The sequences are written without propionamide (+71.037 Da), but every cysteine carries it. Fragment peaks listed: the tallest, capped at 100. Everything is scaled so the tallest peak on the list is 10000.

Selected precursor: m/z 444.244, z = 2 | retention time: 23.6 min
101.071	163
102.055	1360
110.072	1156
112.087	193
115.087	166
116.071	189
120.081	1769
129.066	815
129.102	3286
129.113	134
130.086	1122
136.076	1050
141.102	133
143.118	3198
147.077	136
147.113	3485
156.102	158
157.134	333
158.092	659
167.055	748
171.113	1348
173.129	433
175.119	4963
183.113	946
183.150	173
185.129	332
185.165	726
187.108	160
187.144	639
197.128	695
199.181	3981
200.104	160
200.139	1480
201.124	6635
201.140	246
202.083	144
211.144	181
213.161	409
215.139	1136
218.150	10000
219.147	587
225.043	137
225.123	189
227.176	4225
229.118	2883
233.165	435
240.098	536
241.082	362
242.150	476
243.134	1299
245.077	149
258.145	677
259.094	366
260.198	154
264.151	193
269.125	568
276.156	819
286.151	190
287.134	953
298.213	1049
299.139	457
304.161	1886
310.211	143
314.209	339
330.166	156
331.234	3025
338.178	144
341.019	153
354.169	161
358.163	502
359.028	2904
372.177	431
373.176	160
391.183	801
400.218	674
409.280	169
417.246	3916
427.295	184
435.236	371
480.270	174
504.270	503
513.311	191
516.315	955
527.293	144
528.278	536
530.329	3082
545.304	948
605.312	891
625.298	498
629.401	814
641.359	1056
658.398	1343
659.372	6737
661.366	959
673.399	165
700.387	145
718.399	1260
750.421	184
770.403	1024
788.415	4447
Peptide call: VEELLER (confident)
Molecular formula: C38H66N10O14 | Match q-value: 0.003 | Observed mass: 886.473 Da
Matched peaks:
| m/z | ion |
|---|---|
| 175.119 | y1+ +R |
| 304.161 | y2+ +E |
| 417.246 | y3+ +L |
| 530.329 | y4+ +L |
| 659.372 | y5+ +E |
| 788.415 | y6+ +E |
| 229.118 | b2+ +VE |
| 358.163 | b3+ +E |
| 158.092 | y1-NH3+ |
| 286.151 | y2-H2O+ |
| 287.134 | y2-NH3+ |
| 400.218 | y3-NH3+ |
| 641.359 | y5-H2O+ |
| 770.403 | y6-H2O+ |
| 201.124 | a2+ |
| 330.166 | a3+ |
| 435.236 | precursor-H2O++ |
| 372.177 | EEL internal |
| 102.055 | Imm-E |
| 112.087 | Imm-R-NH3 |
| 129.113 | Imm-R |

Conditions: The enzyme used for digestion was trypsin. Acquisition was done on Q Exactive.